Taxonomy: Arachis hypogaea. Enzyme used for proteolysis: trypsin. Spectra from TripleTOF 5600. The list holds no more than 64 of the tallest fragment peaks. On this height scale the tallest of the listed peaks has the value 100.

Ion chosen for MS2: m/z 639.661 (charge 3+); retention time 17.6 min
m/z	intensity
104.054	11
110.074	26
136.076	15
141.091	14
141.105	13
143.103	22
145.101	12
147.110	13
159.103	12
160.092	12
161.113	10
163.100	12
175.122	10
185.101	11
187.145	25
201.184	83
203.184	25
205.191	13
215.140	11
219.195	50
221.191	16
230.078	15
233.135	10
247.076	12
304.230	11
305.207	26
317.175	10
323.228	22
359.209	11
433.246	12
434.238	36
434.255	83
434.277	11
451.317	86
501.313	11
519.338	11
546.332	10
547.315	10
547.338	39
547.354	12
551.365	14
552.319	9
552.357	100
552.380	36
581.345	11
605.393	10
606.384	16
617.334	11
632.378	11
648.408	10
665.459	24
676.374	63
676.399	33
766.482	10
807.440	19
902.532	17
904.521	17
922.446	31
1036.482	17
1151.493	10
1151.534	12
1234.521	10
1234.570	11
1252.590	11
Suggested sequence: (itraq8)-ELEMDNDTLTK(itraq8) (high)
Modifications: an iTRAQ 8-plex tag on the N-terminus and an iTRAQ 8-plex tag on K11
Elemental formula: C67[13C]14H137N19[15N]2O29S
Intensity explained: 36%
Backbone bonds with an ion: 9 of 10
Measured neutral mass: 1915.961 Da
Residues the ladder does not order: M4-D5
Ion assignments: {"y2": 552.357, "y1": 451.317, "b1": 434.255, "b3": 676.374, "b2": 547.338, "b5": 922.446, "y3": 665.459, "b6": 1036.482, "b7": 1151.534, "b8-18": 1234.570, "immonium M": 104.054, "a2": 519.338, "b8": 1252.590}